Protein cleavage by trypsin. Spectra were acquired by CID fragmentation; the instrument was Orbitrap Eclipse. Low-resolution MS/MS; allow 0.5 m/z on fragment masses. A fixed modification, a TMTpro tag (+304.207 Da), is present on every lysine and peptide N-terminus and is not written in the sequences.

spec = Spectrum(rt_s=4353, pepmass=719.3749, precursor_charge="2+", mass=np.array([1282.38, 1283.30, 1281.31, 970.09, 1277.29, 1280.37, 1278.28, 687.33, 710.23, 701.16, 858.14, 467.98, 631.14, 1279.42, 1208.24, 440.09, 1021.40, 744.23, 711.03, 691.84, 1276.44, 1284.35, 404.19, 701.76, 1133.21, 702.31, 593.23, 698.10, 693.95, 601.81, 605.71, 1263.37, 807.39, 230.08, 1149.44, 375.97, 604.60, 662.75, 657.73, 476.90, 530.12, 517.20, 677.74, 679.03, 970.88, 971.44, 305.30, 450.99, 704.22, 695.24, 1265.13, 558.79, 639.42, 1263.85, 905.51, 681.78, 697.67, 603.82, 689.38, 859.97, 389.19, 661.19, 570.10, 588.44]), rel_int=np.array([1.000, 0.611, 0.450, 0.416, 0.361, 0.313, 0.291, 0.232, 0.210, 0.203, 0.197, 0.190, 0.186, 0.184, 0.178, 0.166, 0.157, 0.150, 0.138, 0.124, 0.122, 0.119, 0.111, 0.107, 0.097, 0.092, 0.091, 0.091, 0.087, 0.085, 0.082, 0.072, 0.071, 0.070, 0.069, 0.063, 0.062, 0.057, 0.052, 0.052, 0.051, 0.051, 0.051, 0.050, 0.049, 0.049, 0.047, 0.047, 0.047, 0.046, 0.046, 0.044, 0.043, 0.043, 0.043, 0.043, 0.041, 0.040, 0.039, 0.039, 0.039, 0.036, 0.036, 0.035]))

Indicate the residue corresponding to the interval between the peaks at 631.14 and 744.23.
Taking the difference yields 113.09, in agreement with leucine or isoleucine (L/I), residue mass 113.08.

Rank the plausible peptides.
YYLNYQNR, confident, 99%

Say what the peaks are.
- 404.19: y6^2
- 440.09: a1
- 467.98: b1
- 631.14: b2
- 693.95: y5
- 710.23: precursor-H2O^2
- 744.23: b3
- 807.39: y6
- 858.14: b4
- 970.09: y7
- 1021.40: b5
- 1149.44: b6
- 1263.37: b7

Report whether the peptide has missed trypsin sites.
No missed cleavages.

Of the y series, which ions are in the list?
y5, y6 and y7.